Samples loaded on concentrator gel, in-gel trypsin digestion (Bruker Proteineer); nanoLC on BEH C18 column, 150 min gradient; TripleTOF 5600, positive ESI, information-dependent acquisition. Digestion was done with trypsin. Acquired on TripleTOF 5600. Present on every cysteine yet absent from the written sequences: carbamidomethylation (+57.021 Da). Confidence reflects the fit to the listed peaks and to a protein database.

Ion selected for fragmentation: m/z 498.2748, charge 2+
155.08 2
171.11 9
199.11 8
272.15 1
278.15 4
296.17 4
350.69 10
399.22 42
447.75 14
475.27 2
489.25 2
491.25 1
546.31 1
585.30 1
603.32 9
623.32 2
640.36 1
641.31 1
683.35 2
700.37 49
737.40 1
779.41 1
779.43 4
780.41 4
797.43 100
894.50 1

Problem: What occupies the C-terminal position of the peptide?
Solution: Arginine [R].

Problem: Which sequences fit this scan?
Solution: TPPPGASVNR 0.99

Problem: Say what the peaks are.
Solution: 155.08 [internal-PG], 171.11 [a2], 199.11 [b2], 278.15 [b3-H2O], 350.69 [y7++], 399.22 [y8++], 447.75 [y9++], 475.27 [y4], 546.31 [y5], 585.30 [y6-H2O], 603.32 [y6], 683.35 [y7-NH3], 700.37 [y7], 779.41 [y8-H2O], 780.41 [y8-NH3], 797.43 [y8], 894.50 [y9]

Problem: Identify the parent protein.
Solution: Light-mediated development protein DET1 (DET1, P48732), residues 18 to 27 (shared; other genes: 3).

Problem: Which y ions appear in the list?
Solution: y4, y5, y6, y7, y8 and y9.